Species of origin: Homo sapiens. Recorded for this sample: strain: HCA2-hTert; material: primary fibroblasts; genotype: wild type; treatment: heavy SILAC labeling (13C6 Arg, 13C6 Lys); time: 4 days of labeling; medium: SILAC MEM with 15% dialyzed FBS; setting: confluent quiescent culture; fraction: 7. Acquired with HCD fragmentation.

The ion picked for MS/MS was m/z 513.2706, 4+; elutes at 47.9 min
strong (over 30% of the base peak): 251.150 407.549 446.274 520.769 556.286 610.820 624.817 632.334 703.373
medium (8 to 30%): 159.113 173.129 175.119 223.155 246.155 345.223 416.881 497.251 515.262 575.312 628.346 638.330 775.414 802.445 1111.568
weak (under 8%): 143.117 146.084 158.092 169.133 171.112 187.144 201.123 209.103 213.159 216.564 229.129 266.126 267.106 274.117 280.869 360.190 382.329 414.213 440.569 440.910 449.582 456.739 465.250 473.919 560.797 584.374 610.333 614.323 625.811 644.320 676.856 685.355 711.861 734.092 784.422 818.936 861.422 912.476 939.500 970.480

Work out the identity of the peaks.
VA-CO internal 143.117 | y1-NH3 158.092 | VA internal 171.112 | TV-CO internal 173.129 | y1 175.119 | TV internal 201.123 | AH internal 209.103 | a2 223.155 | y2-NH3 229.129 | y2 246.155 | b2 251.150 | HQ internal 266.126 | y3 345.223 | b3 414.213 | b10+++ 416.881 | y4 446.274 | b7++ 456.739 | b4-H2O 497.251 | b4 515.262 | b8++ 520.769 | b9++ 556.286 | y11-H2O++ 560.797 | y5 575.312 | b5-H2O 610.333 | y6-H2O 614.323 | b10++ 624.817 | b5 628.346 | y6 632.334 | y12++ 638.330 | y7-H2O 685.355 | y7 703.373 | y13++ 711.861 | b6 775.414 | y8-H2O 784.422 | y8 802.445 | y15++ 818.936 | b7 912.476 | y9 939.500 | b9 1111.568

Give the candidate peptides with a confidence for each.
  HLYTLFHQAHVAGETVAR: confident

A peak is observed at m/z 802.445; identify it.
For m/z 802.445, the assignment is y8: the last 8 residues (VAGETVAR), charge 1+.